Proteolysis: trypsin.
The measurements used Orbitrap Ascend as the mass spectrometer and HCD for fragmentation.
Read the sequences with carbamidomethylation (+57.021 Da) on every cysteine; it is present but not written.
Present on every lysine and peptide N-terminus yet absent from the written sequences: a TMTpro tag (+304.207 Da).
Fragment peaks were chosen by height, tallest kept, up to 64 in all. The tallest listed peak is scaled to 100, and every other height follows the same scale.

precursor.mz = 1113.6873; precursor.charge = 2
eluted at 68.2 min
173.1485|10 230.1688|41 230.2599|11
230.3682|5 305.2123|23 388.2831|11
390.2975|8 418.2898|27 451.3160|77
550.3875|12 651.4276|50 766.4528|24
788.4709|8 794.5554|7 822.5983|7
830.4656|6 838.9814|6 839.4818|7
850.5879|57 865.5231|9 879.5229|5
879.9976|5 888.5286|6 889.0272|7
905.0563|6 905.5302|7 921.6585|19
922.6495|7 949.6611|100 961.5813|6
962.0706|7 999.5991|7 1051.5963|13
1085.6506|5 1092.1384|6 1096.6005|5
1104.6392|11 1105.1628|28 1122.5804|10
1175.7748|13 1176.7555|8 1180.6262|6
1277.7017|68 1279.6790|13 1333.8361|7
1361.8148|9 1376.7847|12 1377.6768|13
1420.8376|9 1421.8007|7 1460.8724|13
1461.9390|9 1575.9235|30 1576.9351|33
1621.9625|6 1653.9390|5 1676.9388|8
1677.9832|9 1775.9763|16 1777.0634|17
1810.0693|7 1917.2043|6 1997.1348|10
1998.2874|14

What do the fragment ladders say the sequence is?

With a charge of 2+, the precursor at m/z 1113.6873 amounts to 2225.360 Da as a neutral molecule.

y ladder, read from the C-terminal end, beginning with water plus a proton (19.018):
y1 451.3160: +432.2982 = K(+304.21)
y2 550.3875: +99.0715 = V
y3 651.4276: +101.0401 = T
y4 766.4528: +115.0252 = D
y5 865.5231: +99.0703 = V
y6 1051.5963: +186.0732 = W
y7 1180.6262: +129.0299 = E
Delta mass, final y ion to intact peptide (MH+): 1045.74 = a stretch of undetermined residues

b ions read from the N-terminal end; the starting point is a proton (1.007):
b1 418.2898: +417.2825 = L/I with the terminal +304.21
b2 850.5879: +432.2981 = K(+304.21)
b3 949.6611: +99.0732 = V
b5 1175.7748: +226.1137 = maybe E + P; order not shown

The complement of y 1180.6262 lies 97.09 from b 949.6611: P

We match the spectrum to LKVPEWVDTVK, calculated mass 2225.361 Da. Caveat: nothing in these steps tells L from I.

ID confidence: 0.90
Fragment ions: 305.2123 whole tag | 390.2975 a1 | 418.2898 b1 | 451.3160 y1 | 550.3875 y2 | 651.4276 y3 | 766.4528 y4 | 788.4709 b8^2 | 822.5983 a2 | 830.4656 b9-17^2 | 838.9814 b9^2 | 839.4818 b9^2 isotope | 850.5879 b2 | 865.5231 y5 | 879.5229 b10-18^2 | 879.9976 b10-17^2 | 888.5286 b10^2 | 889.0272 b10^2 isotope | 905.0563 y10^2 | 921.6585 a3 | 949.6611 b3 | 1051.5963 y6 | 1105.1628 p-17^2 | 1175.7748 b5 | 1180.6262 y7 | 1277.7017 y8 | 1333.8361 a6 | 1361.8148 b6 | 1376.7847 y9 | 1460.8724 b7 | 1575.9235 b8 | 1576.9351 b8 isotope | 1676.9388 b9